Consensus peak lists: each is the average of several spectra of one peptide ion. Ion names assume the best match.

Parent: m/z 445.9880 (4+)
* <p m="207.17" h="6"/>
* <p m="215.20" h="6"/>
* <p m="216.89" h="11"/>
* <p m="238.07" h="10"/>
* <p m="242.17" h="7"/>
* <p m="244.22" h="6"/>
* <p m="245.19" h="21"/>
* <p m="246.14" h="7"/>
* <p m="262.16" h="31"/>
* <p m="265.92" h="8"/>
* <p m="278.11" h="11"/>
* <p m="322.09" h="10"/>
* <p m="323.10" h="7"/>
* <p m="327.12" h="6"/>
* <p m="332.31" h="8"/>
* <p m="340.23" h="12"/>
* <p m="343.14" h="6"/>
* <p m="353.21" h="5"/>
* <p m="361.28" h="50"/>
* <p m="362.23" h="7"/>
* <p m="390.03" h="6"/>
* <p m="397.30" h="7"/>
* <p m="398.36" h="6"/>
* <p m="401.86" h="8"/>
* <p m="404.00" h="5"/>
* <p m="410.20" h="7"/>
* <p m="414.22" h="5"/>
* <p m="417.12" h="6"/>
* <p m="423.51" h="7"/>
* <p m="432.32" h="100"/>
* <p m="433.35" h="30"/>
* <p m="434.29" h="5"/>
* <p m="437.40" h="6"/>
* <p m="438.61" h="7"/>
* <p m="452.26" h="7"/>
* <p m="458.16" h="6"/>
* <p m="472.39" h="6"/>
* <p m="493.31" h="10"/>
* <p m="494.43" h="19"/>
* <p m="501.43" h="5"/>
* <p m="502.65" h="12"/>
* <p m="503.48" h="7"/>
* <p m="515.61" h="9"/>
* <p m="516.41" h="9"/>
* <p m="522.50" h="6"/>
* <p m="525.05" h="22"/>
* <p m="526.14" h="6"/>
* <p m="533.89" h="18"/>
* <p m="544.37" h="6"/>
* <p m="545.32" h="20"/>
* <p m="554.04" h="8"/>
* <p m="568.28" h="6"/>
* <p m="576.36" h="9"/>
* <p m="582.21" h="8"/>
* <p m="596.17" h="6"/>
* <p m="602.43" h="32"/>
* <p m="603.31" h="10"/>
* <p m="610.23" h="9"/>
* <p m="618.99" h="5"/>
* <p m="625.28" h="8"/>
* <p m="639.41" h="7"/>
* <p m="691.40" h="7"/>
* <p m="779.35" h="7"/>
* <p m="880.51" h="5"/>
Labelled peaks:
y2 +SR 262.16
y3 +V 361.28
y4 +A 432.32
y4 2+ 216.89
y5 +L 545.32
y6 +G 602.43
b4 397.30
b12 2+ 533.89
b14 2+ +IG 618.99
y2-H2O 244.22
y2-NH3 245.19
b3-H2O 322.09
b12-H2O 2+ 525.05
b3 or b7 2+ 340.23
y3 isotope 362.23
y4 isotope 433.35
y6 isotope 603.31
Top hit: DSHGGKPATGTGIGLAVSR
Assignment confidence: 0.99
Mods: none
Cleavages seen: 7 of 18
Protein match: Aerobic respiration control sensor protein ArcB (arcB, P0AEC3)
Organism: Escherichia coli

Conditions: In terms of species, the sample is from Escherichia coli. Acquired with HCD fragmentation. The fragment scans are low resolution (about ±0.5 m/z).